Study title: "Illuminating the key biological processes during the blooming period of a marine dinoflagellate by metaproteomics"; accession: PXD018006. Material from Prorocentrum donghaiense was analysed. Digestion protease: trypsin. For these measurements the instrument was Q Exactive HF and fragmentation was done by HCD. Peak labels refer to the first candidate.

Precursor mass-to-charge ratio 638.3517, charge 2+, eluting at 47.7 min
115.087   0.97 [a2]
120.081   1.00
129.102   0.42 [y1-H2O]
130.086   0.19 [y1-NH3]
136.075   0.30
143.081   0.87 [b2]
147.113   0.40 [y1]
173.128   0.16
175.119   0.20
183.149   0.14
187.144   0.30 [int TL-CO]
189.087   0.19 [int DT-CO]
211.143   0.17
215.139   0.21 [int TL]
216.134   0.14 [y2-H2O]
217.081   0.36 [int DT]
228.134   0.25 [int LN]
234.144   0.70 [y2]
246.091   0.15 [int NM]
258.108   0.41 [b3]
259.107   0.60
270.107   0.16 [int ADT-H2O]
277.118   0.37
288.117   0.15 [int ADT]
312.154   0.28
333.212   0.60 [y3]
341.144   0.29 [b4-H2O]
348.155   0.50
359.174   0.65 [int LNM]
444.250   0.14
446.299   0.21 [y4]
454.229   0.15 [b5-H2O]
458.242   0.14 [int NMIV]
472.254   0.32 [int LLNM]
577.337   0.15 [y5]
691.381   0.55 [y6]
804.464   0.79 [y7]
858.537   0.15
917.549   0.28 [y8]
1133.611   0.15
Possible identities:
  AADTLLNMIVSK | high
Mods: none; Formula: C55H98N14O18S; Calculated monoisotopic mass: 1274.6904 Da; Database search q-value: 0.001; Precursor neutral mass: 1274.689 Da; Order not fixed by the main ion series: none